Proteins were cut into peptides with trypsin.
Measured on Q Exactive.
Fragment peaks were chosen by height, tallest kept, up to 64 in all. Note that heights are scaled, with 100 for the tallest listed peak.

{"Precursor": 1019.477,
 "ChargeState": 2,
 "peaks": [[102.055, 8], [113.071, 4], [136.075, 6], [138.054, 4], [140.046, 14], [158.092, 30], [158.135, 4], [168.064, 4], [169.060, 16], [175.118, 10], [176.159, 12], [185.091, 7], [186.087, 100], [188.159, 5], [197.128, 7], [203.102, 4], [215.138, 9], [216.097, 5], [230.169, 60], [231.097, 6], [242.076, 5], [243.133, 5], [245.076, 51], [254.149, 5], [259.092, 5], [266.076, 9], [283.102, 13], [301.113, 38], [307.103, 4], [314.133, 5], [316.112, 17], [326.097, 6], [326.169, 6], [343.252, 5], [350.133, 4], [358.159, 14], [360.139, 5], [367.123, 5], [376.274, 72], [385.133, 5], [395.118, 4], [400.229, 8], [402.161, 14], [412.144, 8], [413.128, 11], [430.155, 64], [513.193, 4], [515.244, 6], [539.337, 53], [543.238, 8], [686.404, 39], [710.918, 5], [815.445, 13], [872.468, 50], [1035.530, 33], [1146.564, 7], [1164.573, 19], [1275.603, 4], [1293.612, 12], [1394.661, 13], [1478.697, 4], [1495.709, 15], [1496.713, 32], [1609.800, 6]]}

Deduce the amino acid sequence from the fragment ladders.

Precursor m/z 1019.477 at 2+ works out to 2036.939 Da neutral mass.

y series (read from the C-terminus; start 19.018, water plus a proton):
y1 376.274: +357.256 = K(+229.16)
y2 539.337: +163.063 = Y
y3 686.404: +147.067 = F
y4 815.445: +129.041 = E
y5 872.468: +57.023 = G
y6 1035.530: +163.062 = Y
y7 1164.573: +129.043 = E
y8 1293.612: +129.039 = E
y9 1394.661: +101.049 = T
y10 1495.709: +101.048 = T
From the end of the y ladder to the whole peptide (MH+): 542.24 = a gap that this step does not resolve

From a start of one proton (1.007), the b ions read from the N-terminal end:
b2 186.087: +185.080 = perhaps A + N, or G + Q (order unknown)
b3 301.113: +115.026 = D
b4 430.155: +129.042 = E
b5 543.238: +113.083 = L/I

Reading, N- to C-terminus: (185.080 Da)DELTTEEYGEFYK[TMT6plex] (unresolved stretches are given as masses). L = Leu or Ile.

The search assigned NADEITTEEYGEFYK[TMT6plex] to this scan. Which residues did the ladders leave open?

Gap 185.080 -> NA (185.080)
The peptide's calculated mass is 2036.942 Da.

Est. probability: 99%
Peak assignments:
ion	m/z
immonium E	102.055
immonium Y	136.075
a2	158.092
b2-NH3	169.060
internal TT-H2O	185.091
b2	186.087
internal IT-H2O	197.128
internal TT	203.102
internal IT	215.138
intact tag	230.169
internal TE	231.097
internal EI	243.133
internal DE	245.076
internal EE	259.092
b3-H2O	283.102
b3	301.113
internal ADE	316.112
internal EYG	350.133
internal DEI	358.159
internal TEE	360.139
y1	376.274
a4	402.161
b4-H2O	412.144
b4-NH3	413.128
b4	430.155
a5	515.244
y2	539.337
b5	543.238
y3	686.404
y4	815.445
y5	872.468
y6	1035.530
y7-H2O	1146.564
y7	1164.573
y8-H2O	1275.603
y8	1293.612
y9	1394.661
y10	1495.709